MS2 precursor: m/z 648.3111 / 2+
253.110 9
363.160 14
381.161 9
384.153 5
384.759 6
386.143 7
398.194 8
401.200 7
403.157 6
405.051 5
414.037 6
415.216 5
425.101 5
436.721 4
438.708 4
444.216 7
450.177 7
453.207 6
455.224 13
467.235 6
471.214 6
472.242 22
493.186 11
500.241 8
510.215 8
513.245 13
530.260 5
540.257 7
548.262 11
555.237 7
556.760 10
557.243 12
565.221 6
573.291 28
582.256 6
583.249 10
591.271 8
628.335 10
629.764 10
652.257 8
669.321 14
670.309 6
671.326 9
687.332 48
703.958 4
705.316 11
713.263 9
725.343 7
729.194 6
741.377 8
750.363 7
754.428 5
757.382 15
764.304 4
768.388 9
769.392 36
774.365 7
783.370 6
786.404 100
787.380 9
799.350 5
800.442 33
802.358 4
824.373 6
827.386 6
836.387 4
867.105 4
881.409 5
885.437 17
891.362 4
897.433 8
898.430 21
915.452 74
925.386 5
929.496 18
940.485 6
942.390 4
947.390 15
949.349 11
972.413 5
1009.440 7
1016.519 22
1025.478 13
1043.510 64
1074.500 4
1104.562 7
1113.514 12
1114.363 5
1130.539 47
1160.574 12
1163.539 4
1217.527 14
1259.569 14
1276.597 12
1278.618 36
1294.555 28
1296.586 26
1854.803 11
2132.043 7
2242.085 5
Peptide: SAKNATNVEQSF - very strong, 99%
Modified residues: none
Mass error: -5.9 ppm
Matched intensity: 51%
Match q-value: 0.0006
From protein: Ras-related protein Rab-1A (RAB1A, P62820)
Protein positions: 154-165
Species: Homo sapiens
Measured neutral mass: 1294.608 Da
Order not fixed by the main ion series: S1-K3
Matched peaks:
253.110  y2
381.161  y3
510.215  y4
824.373  y7
1009.440  y9
401.200  b4
472.242  b5
573.291  b6
687.332  b7
786.404  b8
915.452  b9
1043.510  b10
1130.539  b11
363.160  y3-H2O
493.186  y4-NH3
591.271  y5-H2O
705.316  y6-H2O
455.224  b5-NH3
669.321  b7-H2O
670.309  b7-NH3
768.388  b8-H2O
769.392  b8-NH3
897.433  b9-H2O
898.430  b9-NH3
1025.478  b10-H2O
513.245  b10-H2O²⁺
1113.514  b11-NH3
556.760  b11-H2O²⁺
557.243  b11-NH3²⁺
471.214  int(NVEQ)

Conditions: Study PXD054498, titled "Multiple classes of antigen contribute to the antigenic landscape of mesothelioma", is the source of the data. Sample source (organism): Homo sapiens. Experimental condition: material: pleural effusion cells; clinical group: epithelioid malignant pleural mesothelioma; extract: HLA class I peptides (W6/32 immunoprecipitation). The experiment did not involve protease digestion of the sample. The experiment used Bruker Daltonics timsTOF series as its mass spectrometer.